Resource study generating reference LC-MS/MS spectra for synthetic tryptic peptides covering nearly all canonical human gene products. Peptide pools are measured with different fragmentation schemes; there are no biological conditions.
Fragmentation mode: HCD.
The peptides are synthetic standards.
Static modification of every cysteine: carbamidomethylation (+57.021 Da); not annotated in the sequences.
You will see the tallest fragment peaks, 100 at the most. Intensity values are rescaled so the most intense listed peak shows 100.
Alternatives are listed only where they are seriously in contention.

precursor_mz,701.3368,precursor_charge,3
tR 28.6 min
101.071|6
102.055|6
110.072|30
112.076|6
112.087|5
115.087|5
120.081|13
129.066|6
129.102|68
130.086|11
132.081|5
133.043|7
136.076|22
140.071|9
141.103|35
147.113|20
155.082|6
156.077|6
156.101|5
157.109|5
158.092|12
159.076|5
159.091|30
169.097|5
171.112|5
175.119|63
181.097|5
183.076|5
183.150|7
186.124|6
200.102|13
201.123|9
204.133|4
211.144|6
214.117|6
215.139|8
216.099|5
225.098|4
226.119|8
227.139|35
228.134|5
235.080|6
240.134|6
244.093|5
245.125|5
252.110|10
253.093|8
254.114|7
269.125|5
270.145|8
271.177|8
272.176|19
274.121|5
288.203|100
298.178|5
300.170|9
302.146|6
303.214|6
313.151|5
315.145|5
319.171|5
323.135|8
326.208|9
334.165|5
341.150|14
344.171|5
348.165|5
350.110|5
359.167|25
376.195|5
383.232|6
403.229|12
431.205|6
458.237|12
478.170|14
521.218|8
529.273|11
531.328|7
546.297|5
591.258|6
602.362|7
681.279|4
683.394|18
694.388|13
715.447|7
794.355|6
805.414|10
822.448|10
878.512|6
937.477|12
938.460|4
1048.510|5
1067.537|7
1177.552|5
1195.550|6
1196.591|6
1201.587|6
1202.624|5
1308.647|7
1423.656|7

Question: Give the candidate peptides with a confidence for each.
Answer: IWQNHDIEEDQYKDLR (very high)

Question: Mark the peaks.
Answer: 101.071 -> Q immonium; 102.055 -> E immonium; 110.072 -> H immonium; 112.087 -> R-NH3 immonium; 136.076 -> Y immonium; 157.109 -> y1-H2O; 158.092 -> y1-NH3; 159.091 -> W immonium; 175.119 -> y1; 271.177 -> y2-NH3; 272.176 -> a2; 288.203 -> y2; 300.170 -> b2; 403.229 -> y3; 531.328 -> y4; 694.388 -> y5; 794.355 -> b6; 805.414 -> y6-NH3; 822.448 -> y6; 937.477 -> y7; 1048.510 -> y8-H2O; 1177.552 -> y9-H2O; 1195.550 -> y9; 1308.647 -> y10; 1423.656 -> y11

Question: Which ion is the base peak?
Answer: The peak at m/z 288.203 is assigned to y2, which represents the last 2 residues (LR), charge 1+.

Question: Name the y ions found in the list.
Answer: y1, y2, y3, y4, y5, y6, y7, y9, y10 and y11.